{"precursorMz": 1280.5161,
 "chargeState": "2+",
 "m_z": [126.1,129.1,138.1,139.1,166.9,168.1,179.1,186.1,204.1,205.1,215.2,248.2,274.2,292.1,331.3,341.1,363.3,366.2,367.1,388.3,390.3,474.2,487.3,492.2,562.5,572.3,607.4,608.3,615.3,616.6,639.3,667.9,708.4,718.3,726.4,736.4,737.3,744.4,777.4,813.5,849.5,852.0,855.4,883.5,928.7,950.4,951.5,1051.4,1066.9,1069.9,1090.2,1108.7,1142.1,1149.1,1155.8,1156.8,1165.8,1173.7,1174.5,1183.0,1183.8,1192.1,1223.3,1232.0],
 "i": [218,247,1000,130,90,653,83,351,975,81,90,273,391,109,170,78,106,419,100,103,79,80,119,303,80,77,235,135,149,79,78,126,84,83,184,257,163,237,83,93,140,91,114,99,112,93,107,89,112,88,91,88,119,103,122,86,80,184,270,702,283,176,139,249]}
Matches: {"KSDGVKESSES[Phospho]T[Phospho]NTTIEDEDTK": "15%", "KSDGVKES[Phospho]SES[Phospho]TNTTIEDEDTK": "15%", "KSDGVKES[Phospho]S[Phospho]ESTNTTIEDEDTK": "15%", "KSDGVKESS[Phospho]ES[Phospho]TNTTIEDEDTK": "15%"}
The doubt is over which residue is modified.
Labelled peaks under the best match: 248.2 = y2, 363.3 = y3, 492.2 = y4, 607.4 = y5, 736.4 = y6, 849.5 = y7, 950.4 = y8, 1051.4 = y9, 1165.8 = y10, 331.3 = b3, 388.3 = b4, 487.3 = b5, 615.3 = b6, 744.4 = b7, 129.1 = y1-18, 474.2 = y4-18, 718.3 = y6-18, 726.4 = b7-18, 813.5 = b8-18, 928.7 = b17-98^2

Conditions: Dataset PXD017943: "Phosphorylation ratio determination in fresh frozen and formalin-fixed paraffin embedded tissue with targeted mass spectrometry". Sample source (organism): Homo sapiens. Conditions of this sample: material: fresh frozen brain tissue; clinical group: normal brain. MS/MS acquired on Orbitrap Fusion Lumos. Fragment m/z values are accurate only to about 0.5.